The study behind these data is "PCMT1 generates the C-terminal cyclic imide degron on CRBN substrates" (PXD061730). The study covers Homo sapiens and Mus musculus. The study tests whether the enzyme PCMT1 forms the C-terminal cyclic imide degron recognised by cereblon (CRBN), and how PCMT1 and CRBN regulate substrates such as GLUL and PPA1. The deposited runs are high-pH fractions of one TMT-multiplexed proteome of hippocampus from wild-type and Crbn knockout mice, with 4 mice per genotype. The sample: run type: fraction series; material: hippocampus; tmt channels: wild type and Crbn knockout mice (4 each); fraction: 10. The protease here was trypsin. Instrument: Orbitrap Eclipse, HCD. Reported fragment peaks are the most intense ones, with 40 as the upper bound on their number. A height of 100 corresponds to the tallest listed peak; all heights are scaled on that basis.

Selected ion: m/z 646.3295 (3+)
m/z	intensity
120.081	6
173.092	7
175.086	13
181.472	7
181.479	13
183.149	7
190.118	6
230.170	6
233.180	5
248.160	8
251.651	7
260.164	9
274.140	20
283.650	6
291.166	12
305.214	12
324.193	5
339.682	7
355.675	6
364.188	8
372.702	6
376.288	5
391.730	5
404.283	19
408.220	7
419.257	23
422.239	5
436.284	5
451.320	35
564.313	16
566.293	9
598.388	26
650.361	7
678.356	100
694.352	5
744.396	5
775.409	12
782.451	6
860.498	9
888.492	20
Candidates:
  (+304.21)-NM(+15.99)QNAEEW(+15.99)FK(+304.21) (0.55)
Observed mass: 1935.967 Da
Ion assignments:
120.081	6	F immonium
173.092	7	?
175.086	13	?
181.472	7	?
181.479	13	?
183.149	7	?
190.118	6	?
230.170	6	?
233.180	5	?
248.160	8	?
251.651	7	?
260.164	9	?
274.140	20	?
283.650	6	?
291.166	12	?
305.214	12	intact tag
324.193	5	?
339.682	7	?
355.675	6	?
364.188	8	?
372.702	6	?
376.288	5	?
391.730	5	?
404.283	19	?
408.220	7	?
419.257	23	b1
422.239	5	?
436.284	5	?
451.320	35	y1
564.313	16	?
566.293	9	b2
598.388	26	y2
650.361	7	?
678.356	100	?
694.352	5	b3
744.396	5	b4-64
775.409	12	?
782.451	6	y3-18
860.498	9	?
888.492	20	?